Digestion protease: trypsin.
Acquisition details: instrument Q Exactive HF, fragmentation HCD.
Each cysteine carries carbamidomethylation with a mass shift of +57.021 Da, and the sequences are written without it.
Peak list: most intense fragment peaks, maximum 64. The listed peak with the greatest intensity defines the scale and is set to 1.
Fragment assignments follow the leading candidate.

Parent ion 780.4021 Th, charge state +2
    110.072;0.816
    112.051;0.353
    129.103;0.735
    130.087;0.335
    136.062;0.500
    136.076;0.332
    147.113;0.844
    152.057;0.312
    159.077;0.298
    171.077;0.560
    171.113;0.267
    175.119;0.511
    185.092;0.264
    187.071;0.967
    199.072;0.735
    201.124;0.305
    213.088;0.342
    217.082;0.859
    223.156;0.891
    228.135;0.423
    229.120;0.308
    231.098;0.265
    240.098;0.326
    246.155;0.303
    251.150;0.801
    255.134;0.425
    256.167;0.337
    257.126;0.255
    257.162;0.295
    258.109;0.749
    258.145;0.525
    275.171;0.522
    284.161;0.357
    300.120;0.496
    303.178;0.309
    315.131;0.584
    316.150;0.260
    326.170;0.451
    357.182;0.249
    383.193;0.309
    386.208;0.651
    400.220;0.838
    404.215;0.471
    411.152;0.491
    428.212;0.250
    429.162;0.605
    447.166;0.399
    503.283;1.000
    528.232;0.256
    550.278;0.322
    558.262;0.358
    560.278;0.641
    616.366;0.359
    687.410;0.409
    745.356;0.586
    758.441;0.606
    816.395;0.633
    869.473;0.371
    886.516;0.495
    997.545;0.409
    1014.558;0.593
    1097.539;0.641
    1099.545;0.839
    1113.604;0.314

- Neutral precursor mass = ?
  1558.790 Da, which is the difference m/z − 1.00728 multiplied by 2.

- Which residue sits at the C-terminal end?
  It is lysine (K).

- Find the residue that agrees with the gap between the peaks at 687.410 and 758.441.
  A gap of 71.031 fits alanine (A), residue mass 71.037.

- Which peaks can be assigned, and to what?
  [(147.113, "y1 +K"), (275.171, "y2 +Q"), (404.215, "y3 +E"), (503.283, "y4 +V"), (616.366, "y5 +I"), (687.410, "y6 +A"), (758.441, "y7 +A"), (1014.558, "y9 +QQ"), (231.098, "b2 +ET"), (129.103, "y1-H2O"), (130.087, "y1-NH3"), (257.162, "y2-H2O"), (258.145, "y2-NH3"), (386.208, "y3-H2O"), (869.473, "y8-NH3"), (213.088, "b2-H2O"), (300.120, "b3-H2O"), (429.162, "b4-H2O"), (528.232, "b5-H2O"), (256.167, "internal-AAI"), (316.150, "internal-SEV")]

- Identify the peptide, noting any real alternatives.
  ETSEVQQAAIVEQK - confident

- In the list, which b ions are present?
  b2.

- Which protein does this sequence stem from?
  Titin homolog (ttn-1, G4SLH0, Caenorhabditis elegans), residues 6741 to 6754.

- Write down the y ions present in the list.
  y1, y2, y3, y4, y5, y6, y7 and y9.